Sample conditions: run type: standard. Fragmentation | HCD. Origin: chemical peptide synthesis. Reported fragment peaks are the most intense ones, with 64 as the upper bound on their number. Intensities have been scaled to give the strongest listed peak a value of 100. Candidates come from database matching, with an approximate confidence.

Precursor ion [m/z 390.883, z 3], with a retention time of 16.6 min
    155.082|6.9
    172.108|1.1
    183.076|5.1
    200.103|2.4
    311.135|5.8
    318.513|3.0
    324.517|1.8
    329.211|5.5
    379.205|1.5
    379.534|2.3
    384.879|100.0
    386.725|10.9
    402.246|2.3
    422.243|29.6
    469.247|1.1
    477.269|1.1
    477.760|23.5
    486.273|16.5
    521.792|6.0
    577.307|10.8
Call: QAQADRVNLR
Confidence: 0.99
Modifications: none | Elemental formula: C47H83N19O16 | Monoisotopic mass: 1169.6265 Da | Explained intensity: 89% | Cleavages seen: 6 of 9 | Precursor neutral mass: 1169.627 Da | Residues whose order the peaks leave open: R6-V7, N8-R10
Explained peaks: 402.246: y3 | 329.211: y5 2+ | 386.725: y6 2+ | 422.243: y7 2+ | 486.273: y8 2+ | 324.517: y8 3+ | 521.792: y9 2+ | 200.103: b2 | 477.269: y8-H2O 2+ | 477.760: y8-NH3 2+ | 183.076: b2-NH3 | 311.135: b3-NH3 | 172.108: a2 | 384.879: p-H2O 3+